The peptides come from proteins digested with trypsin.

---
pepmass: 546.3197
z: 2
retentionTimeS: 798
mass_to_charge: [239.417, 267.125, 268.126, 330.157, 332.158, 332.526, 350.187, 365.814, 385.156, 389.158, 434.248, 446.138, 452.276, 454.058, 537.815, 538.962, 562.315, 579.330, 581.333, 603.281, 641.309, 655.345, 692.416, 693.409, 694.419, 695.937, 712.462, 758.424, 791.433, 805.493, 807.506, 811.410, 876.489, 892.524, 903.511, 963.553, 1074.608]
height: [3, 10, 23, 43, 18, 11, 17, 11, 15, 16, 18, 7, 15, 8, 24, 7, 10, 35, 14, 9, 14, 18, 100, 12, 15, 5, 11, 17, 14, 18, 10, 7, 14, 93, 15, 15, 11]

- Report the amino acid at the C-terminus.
  Arginine, i.e. R.

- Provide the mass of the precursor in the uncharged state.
  By the relation M = (m/z − 1.00728) × 2, M is 1090.625 Da.

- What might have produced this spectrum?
  QASILQYLR
Est. probability: 0.99
Not ruled out: none close

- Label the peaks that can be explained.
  [(579.330, "y4"), (692.416, "y5"), (805.493, "y6"), (892.524, "y7"), (963.553, "y8"), (434.248, "y3-17")]

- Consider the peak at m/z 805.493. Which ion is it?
  m/z 805.493 is identified as y6, representing the last 6 residues (ILQYLR), charge 1+.

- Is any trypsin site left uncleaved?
  Zero missed sites.

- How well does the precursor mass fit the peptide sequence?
  Expected m/z 546.3140; deviation +10.4 ppm.

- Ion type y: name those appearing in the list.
  y4, y5, y6, y7 and y8.